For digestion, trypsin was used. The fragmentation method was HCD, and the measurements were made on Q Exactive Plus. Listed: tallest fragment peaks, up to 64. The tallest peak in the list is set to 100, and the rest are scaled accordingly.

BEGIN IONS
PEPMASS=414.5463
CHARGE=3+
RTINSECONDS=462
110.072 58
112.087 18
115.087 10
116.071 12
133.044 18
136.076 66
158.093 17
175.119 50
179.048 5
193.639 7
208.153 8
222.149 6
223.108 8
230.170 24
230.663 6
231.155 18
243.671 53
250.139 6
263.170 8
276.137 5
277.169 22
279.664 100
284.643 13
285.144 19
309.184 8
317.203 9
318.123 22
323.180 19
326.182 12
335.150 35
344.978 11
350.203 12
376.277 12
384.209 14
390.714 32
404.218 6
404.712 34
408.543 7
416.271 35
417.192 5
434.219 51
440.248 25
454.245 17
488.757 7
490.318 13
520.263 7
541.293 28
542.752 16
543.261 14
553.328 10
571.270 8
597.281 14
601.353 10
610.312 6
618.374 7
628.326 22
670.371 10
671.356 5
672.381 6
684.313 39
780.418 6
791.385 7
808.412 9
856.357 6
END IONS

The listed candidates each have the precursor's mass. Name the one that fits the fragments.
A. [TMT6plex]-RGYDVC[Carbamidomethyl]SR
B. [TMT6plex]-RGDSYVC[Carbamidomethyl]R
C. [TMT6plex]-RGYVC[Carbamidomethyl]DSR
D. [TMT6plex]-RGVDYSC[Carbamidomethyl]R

It's B: [TMT6plex]-RGDSYVC[Carbamidomethyl]R. Matched b and y ions stand at 4 for A, 13 for B, 4 for C and 6 for D.

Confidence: 0.99
Peak annotations: 279.664 -> b3++; 136.076 -> imm(Y); 434.219 -> y3; 175.119 -> y1; 684.313 -> y5; 335.150 -> y2; 404.712 -> b5++; 541.293 -> b3-NH3; 230.170 -> tag ion; 628.326 -> b4-NH3; 318.123 -> y2-NH3; 323.180 -> b4++; 133.044 -> imm(C(cam)); 112.087 -> imm(R-NH3); 454.245 -> b6++; 158.093 -> y1-NH3; 597.281 -> y4; 808.412 -> b5; 791.385 -> b5-NH3; 193.639 -> b1++; 408.543 -> parent-H2O+++; 856.357 -> y7; 780.418 -> a5; 222.149 -> b2++; 417.192 -> y3-NH3